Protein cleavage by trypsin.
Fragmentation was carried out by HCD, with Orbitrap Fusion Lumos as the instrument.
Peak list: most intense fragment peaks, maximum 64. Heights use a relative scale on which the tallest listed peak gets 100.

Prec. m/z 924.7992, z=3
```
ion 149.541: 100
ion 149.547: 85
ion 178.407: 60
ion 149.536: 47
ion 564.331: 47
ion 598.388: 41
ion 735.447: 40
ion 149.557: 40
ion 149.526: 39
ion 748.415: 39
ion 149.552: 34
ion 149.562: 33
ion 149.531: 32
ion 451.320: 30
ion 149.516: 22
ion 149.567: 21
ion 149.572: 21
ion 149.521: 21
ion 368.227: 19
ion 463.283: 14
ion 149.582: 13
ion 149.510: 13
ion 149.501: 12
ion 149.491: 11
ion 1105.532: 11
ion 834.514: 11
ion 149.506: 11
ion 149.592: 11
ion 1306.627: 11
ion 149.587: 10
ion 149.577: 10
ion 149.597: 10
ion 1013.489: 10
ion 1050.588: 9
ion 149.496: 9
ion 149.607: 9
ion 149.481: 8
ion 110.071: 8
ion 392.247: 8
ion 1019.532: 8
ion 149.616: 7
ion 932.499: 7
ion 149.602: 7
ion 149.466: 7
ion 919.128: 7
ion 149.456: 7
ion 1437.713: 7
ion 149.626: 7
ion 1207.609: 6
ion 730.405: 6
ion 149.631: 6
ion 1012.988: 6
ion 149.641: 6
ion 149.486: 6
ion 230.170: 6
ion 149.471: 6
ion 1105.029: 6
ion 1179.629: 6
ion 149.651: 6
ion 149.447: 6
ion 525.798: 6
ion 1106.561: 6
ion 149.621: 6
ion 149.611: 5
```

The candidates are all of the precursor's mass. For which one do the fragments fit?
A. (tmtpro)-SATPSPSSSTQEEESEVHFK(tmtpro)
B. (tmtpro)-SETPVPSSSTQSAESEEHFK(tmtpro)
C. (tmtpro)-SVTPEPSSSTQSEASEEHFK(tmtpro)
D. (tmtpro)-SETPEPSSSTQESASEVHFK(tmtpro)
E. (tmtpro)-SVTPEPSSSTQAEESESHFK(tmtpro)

A. A count of matched b and y ions gives 19 for A, 5 for B, 5 for C, 8 for D and 5 for E.

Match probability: 99%
Assigned peaks: {"H immonium": 110.071, "y3++": 368.227, "b1": 392.247, "y1": 451.320, "b2": 463.283, "y6++": 525.798, "b3": 564.331, "y2": 598.388, "b5-H2O": 730.405, "y3": 735.447, "b5": 748.415, "y4": 834.514, "parent-NH3+++": 919.128, "b7": 932.499, "y15++": 1012.988, "y15++ isotope": 1013.489, "b8": 1019.532, "y6": 1050.588, "y17++": 1105.029, "y17++ isotope": 1105.532, "b9": 1106.561, "y7": 1179.629, "b10": 1207.609, "y9": 1437.713}